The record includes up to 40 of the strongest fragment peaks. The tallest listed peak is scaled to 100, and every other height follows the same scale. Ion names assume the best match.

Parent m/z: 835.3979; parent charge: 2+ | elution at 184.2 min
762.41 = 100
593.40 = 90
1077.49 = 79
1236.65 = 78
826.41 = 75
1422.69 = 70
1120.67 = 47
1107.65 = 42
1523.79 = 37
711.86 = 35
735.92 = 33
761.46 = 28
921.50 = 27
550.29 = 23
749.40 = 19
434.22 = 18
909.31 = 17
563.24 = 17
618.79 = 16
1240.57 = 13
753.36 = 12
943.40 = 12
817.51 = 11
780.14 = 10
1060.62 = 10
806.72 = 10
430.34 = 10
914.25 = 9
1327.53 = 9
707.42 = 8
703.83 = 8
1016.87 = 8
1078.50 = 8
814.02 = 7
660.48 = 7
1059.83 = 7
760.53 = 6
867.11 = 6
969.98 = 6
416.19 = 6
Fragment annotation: y3 +WTQ 434.22, y4 +E 563.24, y5 +W 749.40, y6 +C[+57.0215] 909.31, y8 +PA 1077.49, y9 +Y 1240.57, y10 +S 1327.53, b2 +[+229.1629]-LS 430.34, b3 +Y 593.40, b5 +PA 761.46, b6 +C[+57.0215] 921.50, b7 +W 1107.65, b8 +E 1236.65, b9 +W 1422.69, b10 +T 1523.79, y3-H2O 416.19, precursor-H2O++ 826.41, y8 13C 1078.50
Suggested sequence: [+229.1629]-LSYPAC[+57.0215]WEWTQ
How sure: secure, 99%
Modifications: a TMT 6/10/11-plex tag on the N-terminus and carbamidomethylation on C6; Chemical formula: C75[13C]4H109N16[15N]O21S; Precursor error: +0.2 ppm; Matched intensity: 62%; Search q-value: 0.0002; Observed mass: 1668.781 Da; Order not fixed by the main ion series: P4-A5

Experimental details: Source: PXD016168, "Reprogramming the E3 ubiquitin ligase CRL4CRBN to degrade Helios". Sample: Homo sapiens. Sample conditions: run type: fraction series; strain: Jurkat; material: cells; health: T-cell acute lymphoblastic leukemia cell line; time: 4 hours; tmt channels: vehicle (DMSO) x3, ALV1 1 µM, ALV2 1 µM; fraction: 9. The proteins underwent trypsin digestion. Tandem mass spectra were obtained on Orbitrap Fusion Lumos by means of CID fragmentation. MS2 resolution: low (0.5 m/z tolerance).